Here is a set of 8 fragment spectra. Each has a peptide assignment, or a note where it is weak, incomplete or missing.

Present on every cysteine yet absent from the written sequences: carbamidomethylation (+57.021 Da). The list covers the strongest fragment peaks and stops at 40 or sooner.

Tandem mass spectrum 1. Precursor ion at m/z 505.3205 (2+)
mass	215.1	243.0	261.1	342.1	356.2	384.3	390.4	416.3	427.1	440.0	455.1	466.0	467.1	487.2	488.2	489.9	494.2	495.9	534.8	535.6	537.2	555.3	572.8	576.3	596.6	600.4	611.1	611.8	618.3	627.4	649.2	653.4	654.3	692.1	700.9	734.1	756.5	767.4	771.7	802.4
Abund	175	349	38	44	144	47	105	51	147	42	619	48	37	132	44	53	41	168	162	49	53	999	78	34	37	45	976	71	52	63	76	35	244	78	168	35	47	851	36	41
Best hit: LELVPPLTK (favoured, 70%)
Peaks accounted for: 555.3 (y5+), 654.3 (y6+ +V), 767.4 (y7+ +L), 384.3 (y7++), 243.0 (b2+ +LE), 356.2 (b3+ +L), 455.1 (b4+ +V), 649.2 (b6+ +PP), 537.2 (y5-H2O+), 215.1 (a2+)

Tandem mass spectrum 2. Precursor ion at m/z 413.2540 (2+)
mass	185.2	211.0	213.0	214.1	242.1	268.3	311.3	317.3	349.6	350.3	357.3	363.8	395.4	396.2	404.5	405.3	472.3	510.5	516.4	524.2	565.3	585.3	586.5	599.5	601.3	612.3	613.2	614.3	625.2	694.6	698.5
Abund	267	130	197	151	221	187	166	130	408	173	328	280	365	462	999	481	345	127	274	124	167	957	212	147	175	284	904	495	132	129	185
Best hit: unassigned

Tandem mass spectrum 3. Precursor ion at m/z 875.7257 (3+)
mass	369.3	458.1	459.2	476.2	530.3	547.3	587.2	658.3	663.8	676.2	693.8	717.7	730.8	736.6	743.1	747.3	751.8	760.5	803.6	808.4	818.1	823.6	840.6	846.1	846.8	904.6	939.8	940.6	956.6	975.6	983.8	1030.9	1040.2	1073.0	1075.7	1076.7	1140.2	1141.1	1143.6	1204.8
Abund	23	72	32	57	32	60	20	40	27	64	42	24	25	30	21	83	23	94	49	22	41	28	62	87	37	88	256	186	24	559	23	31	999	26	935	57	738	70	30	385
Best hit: SEKFDELMAAAAEEREAAEAEEQA (probable, 90%)
Modifications: none
Bond coverage: 9 of 23
Peaks accounted for: 476.2 (y4+), 547.3 (y5+ +A), 676.2 (y6+ +E), 747.3 (y7+ +A), 823.6 (y16++), 904.6 (b16++), 939.8 (b17++ +A), 975.6 (b18++ +A), 1040.2 (b19++ +E), 1075.7 (b20++ +A), 1140.2 (b21++ +E), 760.5 (b21+++), 1204.8 (b22++ +E), 846.1 (b23+++ +Q), 458.1 (y4-H2O+), 658.3 (y6-H2O+)

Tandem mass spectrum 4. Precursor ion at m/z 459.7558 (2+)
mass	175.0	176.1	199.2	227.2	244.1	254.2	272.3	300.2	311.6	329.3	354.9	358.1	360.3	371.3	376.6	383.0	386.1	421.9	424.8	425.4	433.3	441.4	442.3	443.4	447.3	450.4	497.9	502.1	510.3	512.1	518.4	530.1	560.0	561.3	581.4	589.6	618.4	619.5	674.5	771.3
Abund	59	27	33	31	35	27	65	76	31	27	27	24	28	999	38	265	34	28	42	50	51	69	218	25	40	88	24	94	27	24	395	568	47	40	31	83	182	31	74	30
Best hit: ESLAFPVR (uncertain, 60%)
Peaks accounted for: 175.0 (y1+ +R), 371.3 (y3+ +PV), 518.4 (y4+ +F), 589.6 (y5+ +A), 199.2 (b2-H2O+), 383.0 (b4-H2O+)

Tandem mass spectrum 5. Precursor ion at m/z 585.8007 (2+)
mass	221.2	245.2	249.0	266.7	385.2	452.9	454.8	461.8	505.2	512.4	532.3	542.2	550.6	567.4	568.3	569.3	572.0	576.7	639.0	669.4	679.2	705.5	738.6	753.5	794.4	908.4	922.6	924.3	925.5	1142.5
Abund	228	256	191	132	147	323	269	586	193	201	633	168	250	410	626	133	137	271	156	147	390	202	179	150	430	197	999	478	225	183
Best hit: TFQDFPFLR (probable, 85%)
Modifications: none
Bond coverage: 4 of 8
Peaks accounted for: 532.3 (y4+), 266.7 (y4++), 679.2 (y5+ +F), 794.4 (y6+ +D), 922.6 (y7+ +Q), 461.8 (y7++), 249.0 (b2+ +TF), 452.9 (y7-H2O++), 221.2 (a2+), 576.7 (prec-H2O++)

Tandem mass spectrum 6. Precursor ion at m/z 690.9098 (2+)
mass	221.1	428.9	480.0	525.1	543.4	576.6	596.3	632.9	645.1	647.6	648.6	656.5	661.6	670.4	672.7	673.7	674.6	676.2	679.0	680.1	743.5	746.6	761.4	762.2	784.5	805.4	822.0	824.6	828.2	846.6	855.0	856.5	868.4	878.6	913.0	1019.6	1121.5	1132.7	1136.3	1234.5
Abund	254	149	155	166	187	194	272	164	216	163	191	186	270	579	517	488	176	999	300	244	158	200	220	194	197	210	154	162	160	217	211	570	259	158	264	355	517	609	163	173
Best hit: TFLYLEQLLLK (probable, 90%)
Modifications: none
Bond coverage: 6 of 10
Peaks accounted for: 743.5 (y6+), 856.5 (y7+ +L), 428.9 (y7++), 1019.6 (y8+ +Y), 1132.7 (y9+ +L), 525.1 (b4+), 1121.5 (b9+), 1234.5 (b10+ +L), 221.1 (a2+)

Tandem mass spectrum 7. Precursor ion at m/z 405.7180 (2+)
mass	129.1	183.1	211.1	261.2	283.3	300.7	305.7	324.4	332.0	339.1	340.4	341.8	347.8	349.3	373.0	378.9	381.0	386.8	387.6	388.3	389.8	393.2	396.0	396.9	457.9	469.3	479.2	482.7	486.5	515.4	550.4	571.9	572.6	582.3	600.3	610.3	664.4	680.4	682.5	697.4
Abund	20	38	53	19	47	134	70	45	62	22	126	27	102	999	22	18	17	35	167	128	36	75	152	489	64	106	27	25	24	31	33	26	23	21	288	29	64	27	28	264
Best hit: LPMHANK (probable, 95%)
Modifications: none
Bond coverage: 6 of 6
Peaks accounted for: 261.2 (y2+ +NK), 469.3 (y4+ +HA), 600.3 (y5+ +M), 300.7 (y5++), 697.4 (y6+ +P), 349.3 (y6++), 211.1 (b2+ +LP), 479.2 (b4+ +MH), 550.4 (b5+ +A), 664.4 (b6+ +N), 129.1 (y1-H2O+), 582.3 (y5-H2O+), 680.4 (y6-NH3+), 183.1 (a2+), 396.9 (prec-H2O++)

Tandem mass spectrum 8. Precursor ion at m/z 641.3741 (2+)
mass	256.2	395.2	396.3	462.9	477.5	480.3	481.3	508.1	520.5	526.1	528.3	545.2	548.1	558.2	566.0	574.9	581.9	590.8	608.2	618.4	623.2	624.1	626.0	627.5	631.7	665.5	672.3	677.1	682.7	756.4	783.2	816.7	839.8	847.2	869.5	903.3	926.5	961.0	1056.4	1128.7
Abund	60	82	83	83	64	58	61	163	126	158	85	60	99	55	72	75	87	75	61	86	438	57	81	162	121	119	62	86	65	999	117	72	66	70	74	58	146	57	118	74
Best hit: ELLGIEPLELR (probable, 95%)
Modifications: none
Bond coverage: 5 of 10
Peaks accounted for: 627.5 (y5+), 756.4 (y6+ +E), 869.5 (y7+ +I), 926.5 (y8+ +G), 520.5 (y9++ +L), 395.2 (b4-H2O+)

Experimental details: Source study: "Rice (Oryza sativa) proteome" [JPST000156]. The origin of the sample is Oryza sativa. Enzymatic digestion was performed using trypsin. Instrument | LTQ Orbitrap. Fragments were measured at unit resolution, so match them within 0.5 m/z.